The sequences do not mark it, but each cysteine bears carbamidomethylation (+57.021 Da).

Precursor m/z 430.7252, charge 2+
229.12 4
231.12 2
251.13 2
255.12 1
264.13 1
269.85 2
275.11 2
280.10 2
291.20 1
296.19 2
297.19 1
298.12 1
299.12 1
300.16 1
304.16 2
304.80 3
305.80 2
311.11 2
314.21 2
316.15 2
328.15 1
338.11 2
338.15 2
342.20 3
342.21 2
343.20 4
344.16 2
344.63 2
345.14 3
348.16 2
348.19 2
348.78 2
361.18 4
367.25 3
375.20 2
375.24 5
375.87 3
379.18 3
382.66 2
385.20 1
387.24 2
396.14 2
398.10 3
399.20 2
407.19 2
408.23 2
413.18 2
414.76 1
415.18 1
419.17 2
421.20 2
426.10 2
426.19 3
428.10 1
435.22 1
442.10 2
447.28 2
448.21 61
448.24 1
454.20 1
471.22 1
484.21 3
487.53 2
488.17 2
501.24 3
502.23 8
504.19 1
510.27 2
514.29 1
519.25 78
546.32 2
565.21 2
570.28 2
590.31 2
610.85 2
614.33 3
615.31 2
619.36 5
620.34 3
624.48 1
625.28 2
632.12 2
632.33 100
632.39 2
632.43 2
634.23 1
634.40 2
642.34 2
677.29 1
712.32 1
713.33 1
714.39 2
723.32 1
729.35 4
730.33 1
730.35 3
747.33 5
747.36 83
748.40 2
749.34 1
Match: LDLASGER
Conf.: 99%
Competing matches: none close
PTMs: none | Elemental formula: C35H61N11O14 | Calculated monoisotopic mass: 859.4399 Da | Error: -4.8 ppm | Explained intensity: 69% | Backbone bonds with an ion: 6 of 7 | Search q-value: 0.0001 | Taxon: Caulobacter vibrioides | Measured neutral mass: 859.436 Da | Peptide ends: one end was not made by the enzyme
Labelled peaks: 632.33 = y6 | 747.36 = y7 | 519.25 = y5 | 448.21 = y4 | 502.23 = y5-NH3 | 361.18 = y3 | 229.12 = b2 | 729.35 = y7-H2O | 345.14 = internal-ASGE | 614.33 = y6-H2O | 501.24 = y5-H2O | 615.31 = y6-NH3 | 344.16 = y3-NH3 | 314.21 = a3 | 304.16 = y2 | 251.13 = y5-H2O²⁺ | 342.21 = b3 | 730.33 = y7-NH3

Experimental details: organism=Caulobacter vibrioides NA1000. Recorded for this sample: strain: NA1000; medium: PYE. The proteins had been digested by trypsin. The instrument in this experiment was timsTOF Pro.